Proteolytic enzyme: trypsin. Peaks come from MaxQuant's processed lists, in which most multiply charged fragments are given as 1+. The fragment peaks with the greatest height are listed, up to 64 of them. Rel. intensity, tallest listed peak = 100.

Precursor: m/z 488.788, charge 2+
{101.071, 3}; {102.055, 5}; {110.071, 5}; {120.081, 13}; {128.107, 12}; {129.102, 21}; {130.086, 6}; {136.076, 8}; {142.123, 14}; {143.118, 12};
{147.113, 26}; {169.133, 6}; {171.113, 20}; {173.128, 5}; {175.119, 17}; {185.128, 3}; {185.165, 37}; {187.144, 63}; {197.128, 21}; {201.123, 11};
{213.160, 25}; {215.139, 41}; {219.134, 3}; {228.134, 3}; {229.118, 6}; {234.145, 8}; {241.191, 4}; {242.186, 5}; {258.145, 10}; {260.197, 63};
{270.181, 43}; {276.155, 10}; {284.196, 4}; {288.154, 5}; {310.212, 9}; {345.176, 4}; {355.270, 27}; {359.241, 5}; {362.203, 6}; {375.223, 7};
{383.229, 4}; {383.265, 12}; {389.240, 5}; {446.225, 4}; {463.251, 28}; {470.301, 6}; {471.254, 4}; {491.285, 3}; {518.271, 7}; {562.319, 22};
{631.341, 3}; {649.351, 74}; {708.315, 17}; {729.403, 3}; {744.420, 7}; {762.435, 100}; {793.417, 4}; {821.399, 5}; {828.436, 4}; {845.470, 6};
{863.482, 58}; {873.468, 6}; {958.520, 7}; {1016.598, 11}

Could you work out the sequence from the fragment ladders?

The neutral mass is 975.561 Da for the 2+ precursor at m/z 488.788.

y ladder as read from the C-terminus, with water plus a proton (19.018) as the base:
y1 147.113: +128.095 = K
y2 234.145: +87.032 = S
y3 362.203: +128.058 = Q
y4 463.251: +101.048 = T
y5 562.319: +99.068 = V
y6 649.351: +87.032 = S
y7 762.435: +113.084 = L/I
y8 863.482: +101.047 = T
Interval from the last y ion to the full peptide (MH+): 113.09 = L/I

ITLSVTQSK matches; calculated mass 975.560 Da. The masses do not tell L from I, so that choice is not read from the ladders.

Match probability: 99%
Identified fragments:
| m/z | ion |
|---|---|
| 101.071 | imm(Q) |
| 129.102 | y1-H2O+ |
| 130.086 | y1-NH3+ |
| 147.113 | y1+ |
| 173.128 | int LS-CO |
| 187.144 | a2+ |
| 197.128 | b2-H2O+ |
| 201.123 | int LS |
| 215.139 | b2+ |
| 234.145 | y2+ |
| 288.154 | int SVT |
| 310.212 | b3-H2O+ |
| 345.176 | y3-NH3+ |
| 362.203 | y3+ |
| 446.225 | y4-NH3+ |
| 463.251 | y4+ |
| 562.319 | y5+ |
| 631.341 | y6-H2O+ |
| 649.351 | y6+ |
| 744.420 | y7-H2O+ |
| 762.435 | y7+ |
| 845.470 | y8-H2O+ |
| 863.482 | y8+ |